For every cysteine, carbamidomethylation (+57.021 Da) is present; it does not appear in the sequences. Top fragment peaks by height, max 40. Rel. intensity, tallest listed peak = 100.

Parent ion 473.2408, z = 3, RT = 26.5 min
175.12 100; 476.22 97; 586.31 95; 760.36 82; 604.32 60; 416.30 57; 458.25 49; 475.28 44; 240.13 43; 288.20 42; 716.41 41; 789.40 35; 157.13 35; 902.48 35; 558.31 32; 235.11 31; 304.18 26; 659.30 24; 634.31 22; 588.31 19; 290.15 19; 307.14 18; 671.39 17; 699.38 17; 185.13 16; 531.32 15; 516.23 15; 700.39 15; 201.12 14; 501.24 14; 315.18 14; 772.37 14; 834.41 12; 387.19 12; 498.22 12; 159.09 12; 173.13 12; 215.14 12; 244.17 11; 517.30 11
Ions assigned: 175.12 [y1], 476.22 [y3], 586.31 [y4-H2O], 604.32 [y4], 789.40 [y6], 902.48 [y7], 290.15 [y2], 516.23 [b4], 772.37 [y6-NH3], 387.19 [b3], 498.22 [b4-H2O], 159.09 [imm(W)]
Peptide call: [+42.0106]-SEKELGQKWDR
Certainty: very strong
Calculated monoisotopic mass: 1416.6997 Da

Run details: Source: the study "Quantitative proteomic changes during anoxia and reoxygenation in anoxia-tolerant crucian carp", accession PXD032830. The study asks how the proteome of the anoxia-tolerant crucian carp responds to anoxia and reoxygenation. Brain, heart and liver from fish kept in normoxia, five days of anoxia, or five days of anoxia plus one day of reoxygenation (six fish per group) were analysed by label-free proteomics. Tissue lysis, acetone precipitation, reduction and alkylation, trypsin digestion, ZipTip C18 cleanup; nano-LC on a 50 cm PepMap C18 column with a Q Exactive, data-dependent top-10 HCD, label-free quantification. The sample: organism: Carassius carassius. Digestion: trypsin. Instrument for these spectra: Q Exactive.